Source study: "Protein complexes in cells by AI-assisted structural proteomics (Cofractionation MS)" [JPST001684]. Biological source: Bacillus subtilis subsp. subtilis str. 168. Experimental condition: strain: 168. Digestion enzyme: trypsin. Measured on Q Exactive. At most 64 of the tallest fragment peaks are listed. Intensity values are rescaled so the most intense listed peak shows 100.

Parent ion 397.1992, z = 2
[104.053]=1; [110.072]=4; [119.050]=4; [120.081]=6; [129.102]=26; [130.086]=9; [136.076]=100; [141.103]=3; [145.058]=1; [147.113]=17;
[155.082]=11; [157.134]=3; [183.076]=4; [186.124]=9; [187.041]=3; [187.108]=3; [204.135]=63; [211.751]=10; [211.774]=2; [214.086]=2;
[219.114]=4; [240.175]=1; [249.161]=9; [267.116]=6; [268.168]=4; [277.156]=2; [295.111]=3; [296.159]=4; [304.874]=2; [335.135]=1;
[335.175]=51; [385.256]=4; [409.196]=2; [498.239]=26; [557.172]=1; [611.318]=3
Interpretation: (pyro)-QALYMGK, secure
Modified residues: cyclisation to pyroglutamate on the N-terminus; Elemental formula: C36H56N8O10S; Intensity explained: 87%; Cleavages seen: 5 of 6; Protein match: 6-phosphogluconate dehydrogenase, NAD(+)-dependent, decarboxylating (gntZ, P12013); Location: 323-329; Taxon: Bacillus subtilis; Neutral mass: 792.384 Da
Peak annotations:
m/z 104.053: imm(M)
m/z 129.102: y1-H2O+
m/z 130.086: y1-NH3+
m/z 136.076: imm(Y)
m/z 147.113: y1+
m/z 155.082: a2+
m/z 183.076: b2+
m/z 186.124: y2-H2O+
m/z 187.108: y2-NH3+
m/z 204.135: y2+
m/z 249.161: int LY-CO
m/z 267.116: int YM-CO
m/z 268.168: a3+
m/z 277.156: int LY
m/z 295.111: int YM
m/z 296.159: b3+
m/z 335.175: y3+
m/z 498.239: y4+
m/z 611.318: y5+